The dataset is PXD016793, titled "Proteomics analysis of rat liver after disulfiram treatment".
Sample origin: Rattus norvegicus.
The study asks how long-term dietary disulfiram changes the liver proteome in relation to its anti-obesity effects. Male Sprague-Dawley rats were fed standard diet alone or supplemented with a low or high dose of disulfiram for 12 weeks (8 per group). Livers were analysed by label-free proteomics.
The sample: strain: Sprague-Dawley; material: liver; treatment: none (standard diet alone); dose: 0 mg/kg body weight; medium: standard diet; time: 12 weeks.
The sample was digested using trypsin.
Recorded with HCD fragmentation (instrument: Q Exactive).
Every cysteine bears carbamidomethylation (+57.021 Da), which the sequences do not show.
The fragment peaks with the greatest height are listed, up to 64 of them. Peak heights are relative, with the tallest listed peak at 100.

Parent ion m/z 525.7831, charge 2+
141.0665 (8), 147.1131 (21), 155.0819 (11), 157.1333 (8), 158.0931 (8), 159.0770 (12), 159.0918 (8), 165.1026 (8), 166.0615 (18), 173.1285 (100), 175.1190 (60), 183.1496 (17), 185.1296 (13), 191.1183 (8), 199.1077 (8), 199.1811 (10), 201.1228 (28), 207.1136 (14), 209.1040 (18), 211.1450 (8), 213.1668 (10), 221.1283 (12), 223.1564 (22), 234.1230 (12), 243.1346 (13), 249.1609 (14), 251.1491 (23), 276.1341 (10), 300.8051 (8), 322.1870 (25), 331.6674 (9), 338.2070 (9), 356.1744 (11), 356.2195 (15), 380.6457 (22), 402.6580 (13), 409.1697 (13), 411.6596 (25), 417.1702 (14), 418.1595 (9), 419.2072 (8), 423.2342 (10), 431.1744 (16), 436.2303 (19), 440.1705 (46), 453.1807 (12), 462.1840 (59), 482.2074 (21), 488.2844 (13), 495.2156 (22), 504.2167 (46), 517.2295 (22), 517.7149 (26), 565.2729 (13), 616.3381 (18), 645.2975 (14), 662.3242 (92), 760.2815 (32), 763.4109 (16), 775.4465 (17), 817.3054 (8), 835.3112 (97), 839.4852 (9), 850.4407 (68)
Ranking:
- SLSFQEALR: 0.99
Formula: C46H75N13O15 | Theoretical neutral mass: 1049.5506 Da | Precursor mass error: +1.0 ppm | Intensity explained: 23% | Cleavages seen: 5 of 8 | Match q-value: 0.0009
Fragment matches: 175.1190: y1, 488.2844: y4, 616.3381: y5, 763.4109: y6, 850.4407: y7, 201.1228: b2, 158.0931: y1-17, 173.1285: a2